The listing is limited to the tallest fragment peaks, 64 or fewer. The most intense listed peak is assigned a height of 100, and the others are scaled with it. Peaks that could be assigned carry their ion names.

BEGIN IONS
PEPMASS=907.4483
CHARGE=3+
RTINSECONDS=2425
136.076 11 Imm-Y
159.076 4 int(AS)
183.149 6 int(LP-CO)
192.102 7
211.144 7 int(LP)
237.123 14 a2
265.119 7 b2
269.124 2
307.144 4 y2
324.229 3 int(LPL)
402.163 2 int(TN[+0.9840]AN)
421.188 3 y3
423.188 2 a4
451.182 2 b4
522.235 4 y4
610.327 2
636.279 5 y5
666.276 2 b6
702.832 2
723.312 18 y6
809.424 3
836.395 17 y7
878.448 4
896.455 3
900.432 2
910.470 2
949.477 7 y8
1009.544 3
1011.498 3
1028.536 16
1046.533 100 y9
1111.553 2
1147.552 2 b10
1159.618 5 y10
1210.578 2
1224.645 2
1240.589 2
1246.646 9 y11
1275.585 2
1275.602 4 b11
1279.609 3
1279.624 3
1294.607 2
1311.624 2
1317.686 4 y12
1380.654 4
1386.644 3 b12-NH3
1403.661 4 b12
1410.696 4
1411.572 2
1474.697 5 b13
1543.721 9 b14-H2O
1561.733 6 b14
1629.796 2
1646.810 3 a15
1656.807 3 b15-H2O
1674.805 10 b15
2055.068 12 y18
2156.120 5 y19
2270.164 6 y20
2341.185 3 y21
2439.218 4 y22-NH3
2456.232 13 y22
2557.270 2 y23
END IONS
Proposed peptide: YTN[+0.9840]ANTPDRLQQASLPLLSNTNC[+57.0215]K
Posterior probability: 0.95
Alternatives: n/a
Mods: deamidation on N3 and carbamidomethylation on C23; Molecular formula: C114H186N34O41S; Precursor mass error: -0.2 ppm; Explained intensity: 81%; Bond coverage: 19 of 23; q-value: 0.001; Order taken from the database: P7-L10, C23-K24

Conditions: Digestion of the proteins employed trypsin. The fragmentation method was HCD.